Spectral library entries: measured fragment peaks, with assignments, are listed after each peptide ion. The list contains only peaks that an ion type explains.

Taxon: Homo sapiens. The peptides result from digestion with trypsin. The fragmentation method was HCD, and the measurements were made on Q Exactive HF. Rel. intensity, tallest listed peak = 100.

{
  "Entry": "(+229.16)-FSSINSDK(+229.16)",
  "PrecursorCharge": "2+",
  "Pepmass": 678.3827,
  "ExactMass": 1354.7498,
  "masses": [230.170, 349.244, 376.276, 377.239, 436.276, 464.271, 491.303, 523.308, 533.292, 551.303, 578.335, 636.392, 664.387, 692.378, 778.430, 805.464, 892.495, 979.527, 980.486],
  "heights": [100, 11, 47, 14, 4, 11, 5, 7, 5, 22, 9, 8, 7, 11, 8, 4, 5, 8, 11],
  "assignment": ["cleaved tag", "a(1)", "y(1)", "b(1)", "a(2)", "b(2)", "y(2)", "a(3)", "b(3)-H2O", "b(3)", "y(3)", "a(4)", "b(4)", "y(4)", "b(5)", "y(5)", "y(6)", "y(7)", "b(7)"]
}
Confidence: very strong, 99%